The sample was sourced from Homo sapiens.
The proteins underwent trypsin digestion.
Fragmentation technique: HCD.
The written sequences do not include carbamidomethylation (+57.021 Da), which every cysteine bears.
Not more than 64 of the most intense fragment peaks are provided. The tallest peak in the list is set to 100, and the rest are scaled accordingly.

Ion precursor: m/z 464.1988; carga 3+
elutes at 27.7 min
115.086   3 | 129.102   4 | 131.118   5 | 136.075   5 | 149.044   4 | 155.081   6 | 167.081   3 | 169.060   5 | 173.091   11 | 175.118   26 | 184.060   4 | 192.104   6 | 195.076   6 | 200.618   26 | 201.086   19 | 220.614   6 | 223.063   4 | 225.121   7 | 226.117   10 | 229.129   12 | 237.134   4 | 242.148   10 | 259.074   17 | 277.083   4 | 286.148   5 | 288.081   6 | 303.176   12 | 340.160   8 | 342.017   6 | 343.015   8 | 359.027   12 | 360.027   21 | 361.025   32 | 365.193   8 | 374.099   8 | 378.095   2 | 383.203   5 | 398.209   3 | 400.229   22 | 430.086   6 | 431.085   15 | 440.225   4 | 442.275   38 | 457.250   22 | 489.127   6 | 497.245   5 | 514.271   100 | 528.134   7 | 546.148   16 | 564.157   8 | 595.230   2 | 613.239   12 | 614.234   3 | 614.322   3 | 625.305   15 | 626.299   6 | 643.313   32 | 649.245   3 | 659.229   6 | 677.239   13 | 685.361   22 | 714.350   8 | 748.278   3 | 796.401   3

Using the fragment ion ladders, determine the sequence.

Precursor record: m/z 464.1988 | charge 3+ | neutral mass 1389.575 Da.

Take water plus a proton (19.018) as the start and read the y series from the C-terminus:
y1 175.118: +156.100 = R
y2 303.176: +128.058 = Q
y3 400.229: +97.053 = P
y4 457.250: +57.021 = G
y5 514.271: +57.021 = G
y6 643.313: +129.042 = E
y7 714.350: +71.037 = A
Whole peptide (MH+) minus the last y ion: 676.23 = residues left unassigned

b series, reading in from the N-terminus, initial value a proton (1.007):
b2 277.083: +276.076 = a gap, perhaps E + M(+15.99)
b? 564.157: +287.074 = residues left unassigned
b? 677.239: +113.082 = L/I
b? 748.278: +71.039 = A

Together the steps give [gap 276.076][gap 287.074]LAEGGPQR, with each open stretch written as its mass. L = Leu or Ile.

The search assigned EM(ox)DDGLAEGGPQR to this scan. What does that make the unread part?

The gap of 276.076 is EM(ox), calculated 276.078.
The gap of 287.074 is DDG, calculated 287.075.
The whole peptide comes to 1389.583 Da, against 1389.575 measured.

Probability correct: 99%
Ion assignments:
ion	m/z
y1	175.118
y2	303.176
y3	400.229
y3²⁺	200.618
y4	457.250
y4²⁺	229.129
y5	514.271
y6	643.313
y7	714.350
b2	277.083
b5	564.157
b6	677.239
b7	748.278
y2-NH3	286.148
y3-NH3	383.203
y3-NH3²⁺	192.104
y4-NH3	440.225
y4-NH3²⁺	220.614
y5-NH3	497.245
y6-H2O	625.305
b2-H2O	259.074
b3-H2O	374.099
b4-H2O	489.127
b5-H2O	546.148
b6-H2O	659.229
a6	649.245
internal GP	155.081
internal AE-CO	173.091
internal AE	201.086
internal PQ	226.117
internal GLA	242.148
internal DDG	288.081
internal GGPQ	340.160
internal M(ox)DD	378.095